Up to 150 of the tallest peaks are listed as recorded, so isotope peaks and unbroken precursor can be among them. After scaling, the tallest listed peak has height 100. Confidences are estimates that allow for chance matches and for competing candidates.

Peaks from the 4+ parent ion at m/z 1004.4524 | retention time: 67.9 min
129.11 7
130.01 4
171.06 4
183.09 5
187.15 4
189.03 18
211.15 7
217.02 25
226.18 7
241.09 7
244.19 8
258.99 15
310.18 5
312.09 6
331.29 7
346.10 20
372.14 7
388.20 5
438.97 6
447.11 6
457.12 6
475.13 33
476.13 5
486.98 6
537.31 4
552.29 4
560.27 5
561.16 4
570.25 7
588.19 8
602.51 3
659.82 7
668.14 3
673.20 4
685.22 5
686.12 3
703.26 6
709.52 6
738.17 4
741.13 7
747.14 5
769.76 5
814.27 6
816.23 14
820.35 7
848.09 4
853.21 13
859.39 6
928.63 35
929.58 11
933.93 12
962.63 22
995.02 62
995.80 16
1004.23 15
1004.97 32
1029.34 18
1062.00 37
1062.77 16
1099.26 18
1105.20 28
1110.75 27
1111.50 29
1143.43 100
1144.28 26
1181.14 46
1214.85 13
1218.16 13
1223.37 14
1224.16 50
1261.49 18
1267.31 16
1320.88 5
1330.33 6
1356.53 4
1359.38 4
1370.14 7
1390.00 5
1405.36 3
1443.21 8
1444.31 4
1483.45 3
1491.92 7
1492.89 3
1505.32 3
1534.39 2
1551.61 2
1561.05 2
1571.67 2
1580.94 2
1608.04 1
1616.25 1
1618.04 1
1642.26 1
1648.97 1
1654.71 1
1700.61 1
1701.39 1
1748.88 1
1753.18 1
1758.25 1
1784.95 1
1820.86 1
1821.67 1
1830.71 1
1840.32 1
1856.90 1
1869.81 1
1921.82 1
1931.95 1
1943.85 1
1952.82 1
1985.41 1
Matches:
#1 SEEELDESNPFYEPKPTS[Phospho]PNNLVNTVQEGETERR	high, 95%
Elemental formula: C166H257N46O68P
Mass error: +0.0 ppm
Bonds covered: 15 of 33
Species: Mus musculus
Stretches of unproven order: S1-E2, E7-N9, Y12-E13, P14-K15, P16-S18, P19-L22, N24-T25, V26-E32
Ions assigned:
331.29: y2
552.29: y9^2
659.82: y11^2
709.52: y12^2
928.63: y16^2
1111.50: y19^2
1223.37: y21^2
816.23: y21^3
1370.14: y23^2
1443.21: y24^2
962.63: y24^3
1491.92: y25^2
995.02: y25^3
1105.20: y28^3
1143.43: y29^3
1181.14: y30^3
1267.31: y32^3
217.02: b2
346.10: b3
475.13: b4
588.19: b5
703.26: b6
1214.85: y21-H2O^2
853.21: y22-H2O^3
1320.88: y23-H3PO4^2
1029.34: y27-H3PO4^3
457.12: b4-H2O
570.25: b5-H2O
685.22: b6-H2O
814.27: b7-H2O
189.03: a2
447.11: a4
560.27: a5
1062.00: y27^3 or y19-H3PO4^2
1218.16: y31-H2O^3 or y31-NH3^3
476.13: b4 iso1

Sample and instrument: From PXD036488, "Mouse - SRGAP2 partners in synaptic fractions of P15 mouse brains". The sample under study is from Mus musculus. Conditions of this sample: strain: Swiss; material: brain synaptic membrane fraction; time: postnatal day 15; extract: co-immunoprecipitation, on-bead tryptic digest. Protein cleavage by trypsin. Acquisition: HCD on Orbitrap Fusion. Expect fragment mass errors of up to 0.5 m/z.